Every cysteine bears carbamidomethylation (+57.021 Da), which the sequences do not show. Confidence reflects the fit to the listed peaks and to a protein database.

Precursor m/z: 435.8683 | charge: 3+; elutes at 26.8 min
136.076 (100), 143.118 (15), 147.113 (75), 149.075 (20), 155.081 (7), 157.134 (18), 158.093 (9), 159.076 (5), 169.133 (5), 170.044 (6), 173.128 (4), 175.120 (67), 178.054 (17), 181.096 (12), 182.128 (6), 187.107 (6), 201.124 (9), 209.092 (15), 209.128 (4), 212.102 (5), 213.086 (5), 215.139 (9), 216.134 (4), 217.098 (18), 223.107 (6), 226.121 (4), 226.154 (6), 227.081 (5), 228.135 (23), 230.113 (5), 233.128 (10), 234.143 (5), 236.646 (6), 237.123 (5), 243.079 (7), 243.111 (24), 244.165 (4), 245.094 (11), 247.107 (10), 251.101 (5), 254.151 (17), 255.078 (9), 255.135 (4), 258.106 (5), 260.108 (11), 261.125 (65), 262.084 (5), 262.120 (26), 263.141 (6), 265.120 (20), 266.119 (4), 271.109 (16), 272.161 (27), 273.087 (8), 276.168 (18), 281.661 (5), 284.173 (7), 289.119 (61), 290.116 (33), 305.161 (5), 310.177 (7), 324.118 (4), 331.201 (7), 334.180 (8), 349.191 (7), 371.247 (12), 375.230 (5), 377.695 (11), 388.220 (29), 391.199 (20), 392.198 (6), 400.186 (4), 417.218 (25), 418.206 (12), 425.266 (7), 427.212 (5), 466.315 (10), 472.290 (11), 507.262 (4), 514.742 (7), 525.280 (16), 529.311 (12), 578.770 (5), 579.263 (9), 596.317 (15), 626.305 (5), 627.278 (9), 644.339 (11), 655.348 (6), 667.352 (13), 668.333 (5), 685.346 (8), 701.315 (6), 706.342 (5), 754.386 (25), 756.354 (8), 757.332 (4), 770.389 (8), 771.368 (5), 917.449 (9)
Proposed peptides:
- MQEYSAAHGPSK, high
Calculated mass: 1304.5819 Da; Precursor mass error: +0.9 ppm; Bond coverage: 10 of 11; Organism: Bombyx mori; Measured neutral mass: 1304.583 Da
Ions assigned: y1+ +K = 147.113 | y2+ +S = 234.143 | y3+ +P = 331.201 | y4+ +G = 388.220 | y5+ +H = 525.280 | y5++ = 263.141 | y6+ +A = 596.317 | y7+ +A = 667.352 | y7++ = 334.180 | y8+ +S = 754.386 | y8++ = 377.695 | y9+ +Y = 917.449 | b2+ +MQ = 260.108 | y2-H2O+ = 216.134 | y10-H2O++ = 514.742 | y11-H2O++ = 578.770 | y11-NH3++ = 579.263 | b2-NH3+ = 243.079 | int(SAA-H2O) = 212.102 | int(SAA) = 230.113 | imm(Y) = 136.076

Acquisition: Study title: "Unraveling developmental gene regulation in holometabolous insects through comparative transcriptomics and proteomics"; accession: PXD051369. Species sampled: Bombyx mori. Conditions of this sample: material: whole animal; time: pupa, day 3 post-pupation; stage: pupa. Digestion: trypsin. Instrument: Orbitrap Exploris 480, HCD.